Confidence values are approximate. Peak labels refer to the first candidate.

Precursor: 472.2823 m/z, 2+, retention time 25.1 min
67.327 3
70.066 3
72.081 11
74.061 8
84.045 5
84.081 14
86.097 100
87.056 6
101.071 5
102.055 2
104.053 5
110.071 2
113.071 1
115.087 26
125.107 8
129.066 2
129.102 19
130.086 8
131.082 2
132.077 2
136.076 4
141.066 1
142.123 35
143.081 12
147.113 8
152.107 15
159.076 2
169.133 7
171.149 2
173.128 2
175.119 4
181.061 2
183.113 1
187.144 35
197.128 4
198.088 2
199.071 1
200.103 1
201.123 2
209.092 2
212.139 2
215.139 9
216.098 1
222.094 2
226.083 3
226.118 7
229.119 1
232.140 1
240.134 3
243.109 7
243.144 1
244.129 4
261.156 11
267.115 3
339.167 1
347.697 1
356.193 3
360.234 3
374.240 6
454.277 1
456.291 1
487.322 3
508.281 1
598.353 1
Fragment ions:
74.061  immonium T
84.045  immonium Q-NH3
84.081  immonium K-NH3
86.097  immonium L/I
87.056  immonium N
101.071  immonium Q
129.102  y1-H2O
130.086  y1-NH3
147.113  y1
187.144  a2
197.128  b2-H2O
198.088  int TN-H2O
215.139  b2
216.098  int TN
243.109  int NQ
243.144  y2-H2O
244.129  y2-NH3
261.156  y2
356.193  int NQL
374.240  y3
487.322  y4
598.353  y5-NH3
Call: LTNQLLNK
Estimated confidence: 98%
Could also be: none
Modified residues: none
Formula: C41H74N12O13
Theoretical neutral mass: 942.5498 Da
Explained intensity: 58%
Backbone bonds with an ion: 5 of 7
Neutral mass: 942.550 Da
Residues the ladder does not order: L1-T2, N3-Q4

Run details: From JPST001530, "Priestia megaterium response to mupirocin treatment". The analysed material came from Priestia megaterium NBRC 15308 = ATCC 14581. Sample details: strain: NBRC 15308 (ATCC 14581). For digestion, trypsin was used. MS/MS acquired on Q Exactive.